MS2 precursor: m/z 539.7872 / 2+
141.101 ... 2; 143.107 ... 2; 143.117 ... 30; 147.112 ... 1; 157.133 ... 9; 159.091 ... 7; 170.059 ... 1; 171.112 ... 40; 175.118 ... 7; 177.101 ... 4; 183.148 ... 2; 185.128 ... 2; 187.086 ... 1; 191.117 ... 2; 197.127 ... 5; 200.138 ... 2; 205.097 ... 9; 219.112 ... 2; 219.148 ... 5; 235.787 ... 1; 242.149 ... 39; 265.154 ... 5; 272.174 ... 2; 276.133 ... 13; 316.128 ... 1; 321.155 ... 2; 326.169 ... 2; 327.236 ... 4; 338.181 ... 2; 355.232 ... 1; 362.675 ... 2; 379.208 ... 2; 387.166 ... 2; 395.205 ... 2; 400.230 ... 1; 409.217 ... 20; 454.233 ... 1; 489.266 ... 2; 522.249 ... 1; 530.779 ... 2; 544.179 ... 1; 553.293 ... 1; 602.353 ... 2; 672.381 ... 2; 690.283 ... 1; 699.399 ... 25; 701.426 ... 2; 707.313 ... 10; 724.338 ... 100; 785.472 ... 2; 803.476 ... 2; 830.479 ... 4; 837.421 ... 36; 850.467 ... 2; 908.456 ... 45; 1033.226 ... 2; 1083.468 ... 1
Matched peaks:
175.118 y1+
338.181 y2+
409.217 y3+
724.338 y5+
362.675 y5++
837.421 y6+
908.456 y7+
171.112 b2+
242.149 b3+
355.232 b4+
321.155 y2-NH3+
707.313 y5-NH3+
143.117 a2+
327.236 a4+
530.779 parent-H2O++
157.133 internal LA-CO
185.128 internal LA
316.128 internal WE
387.166 internal WEA
159.091 imm. W
Candidate peptides:
- GLALWEAYR (99%)
Modifications: none; Theoretical neutral mass: 1077.5607 Da; Error: -0.8 ppm; Explained intensity: 75%; Backbone bonds with an ion: 6 of 8; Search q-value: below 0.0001; Source protein: Spliceosome associated factor 3, U4/U6 recycling protein (SART3, Q15020); Location: 224-232; Precursor neutral mass: 1077.560 Da; Order taken from the database: G1-L2, W5-E6

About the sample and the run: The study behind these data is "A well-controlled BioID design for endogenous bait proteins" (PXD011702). Taxonomy: Homo sapiens. Conditions of this sample: strain: HCT116; material: cells; treatment: doxorubicin and biotin; dose: doxorubicin 1 µM; biotin 50 µM; time: 24 h; medium: McCoy's 5A with dialyzed FBS; extract: streptavidin enrichment of biotinylated proteins. Digestion of the proteins employed trypsin. The instrument in this experiment was Q Exactive. The software merged each recognised isotope cluster into one peak at charge 1.